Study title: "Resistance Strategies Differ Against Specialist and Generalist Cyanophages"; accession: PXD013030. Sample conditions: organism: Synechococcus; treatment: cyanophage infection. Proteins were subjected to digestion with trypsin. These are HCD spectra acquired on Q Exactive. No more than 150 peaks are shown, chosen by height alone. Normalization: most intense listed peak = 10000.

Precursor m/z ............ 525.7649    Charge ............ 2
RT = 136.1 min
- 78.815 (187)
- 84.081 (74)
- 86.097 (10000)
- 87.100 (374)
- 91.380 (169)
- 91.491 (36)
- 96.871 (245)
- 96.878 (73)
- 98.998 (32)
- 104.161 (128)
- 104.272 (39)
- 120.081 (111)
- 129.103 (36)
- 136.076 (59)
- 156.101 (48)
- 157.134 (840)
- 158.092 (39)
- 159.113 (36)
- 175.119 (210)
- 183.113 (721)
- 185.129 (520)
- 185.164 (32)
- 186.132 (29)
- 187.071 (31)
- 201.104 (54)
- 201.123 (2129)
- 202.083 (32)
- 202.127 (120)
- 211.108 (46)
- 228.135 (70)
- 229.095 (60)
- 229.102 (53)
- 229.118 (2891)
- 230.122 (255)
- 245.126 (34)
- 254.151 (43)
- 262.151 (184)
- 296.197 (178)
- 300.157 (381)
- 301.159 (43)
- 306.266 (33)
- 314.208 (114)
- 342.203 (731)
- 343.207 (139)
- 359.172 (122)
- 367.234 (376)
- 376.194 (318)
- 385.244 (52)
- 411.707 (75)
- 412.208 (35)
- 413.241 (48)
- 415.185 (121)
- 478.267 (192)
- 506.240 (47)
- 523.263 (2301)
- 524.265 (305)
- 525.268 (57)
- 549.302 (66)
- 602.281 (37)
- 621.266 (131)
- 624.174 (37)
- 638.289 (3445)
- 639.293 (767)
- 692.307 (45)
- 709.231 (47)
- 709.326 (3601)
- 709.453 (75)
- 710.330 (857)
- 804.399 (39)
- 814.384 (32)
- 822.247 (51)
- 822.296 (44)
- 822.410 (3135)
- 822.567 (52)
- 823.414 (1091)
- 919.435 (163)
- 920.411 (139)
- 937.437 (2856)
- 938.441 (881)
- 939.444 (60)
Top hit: IDLADFNSR (99%)
Modifications: none
Monoisotopic mass: 1049.5142 Da
Explained intensity: 92%
Backbone bonds with an ion: 8 of 8
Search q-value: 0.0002
Order taken from the database: none
Annotation:
m/z 86.10: L/I immonium
m/z 87.10: L/I immonium isotope
m/z 120.08: F immonium
m/z 157.13: internal-LA-CO
m/z 158.09: y1-NH3+
m/z 175.12: y1+
m/z 185.13: internal-LA
m/z 186.13: internal-LA isotope
m/z 187.07: internal-AD
m/z 201.12: a2+
m/z 202.08: internal-NS
m/z 202.13: a2+ isotope
m/z 211.11: b2-H2O+
m/z 229.12: b2+
m/z 230.12: b2+ isotope
m/z 245.13: y2-NH3+
m/z 262.15: y2+
m/z 300.16: internal-DLA
m/z 301.16: internal-DLA isotope
m/z 314.21: a3+
m/z 342.20: b3+
m/z 343.21: b3+ isotope
m/z 376.19: y3+
m/z 385.24: a4+
m/z 411.71: y7++
m/z 412.21: y7++ isotope
m/z 413.24: b4+
m/z 415.19: internal-DLAD
m/z 506.24: y4-NH3+
m/z 523.26: y4+
m/z 524.27: y4+ isotope
m/z 525.27: y4+ 2nd isotope
m/z 621.27: y5-NH3+
m/z 638.29: y5+
m/z 639.29: y5+ isotope
m/z 692.31: y6-NH3+
m/z 709.33: y6+
m/z 710.33: y6+ isotope
m/z 804.40: y7-H2O+
m/z 822.41: y7+
m/z 823.41: y7+ isotope
m/z 919.44: y8-H2O+
m/z 920.41: y8-NH3+
m/z 937.44: y8+
m/z 938.44: y8+ isotope
m/z 939.44: y8+ 2nd isotope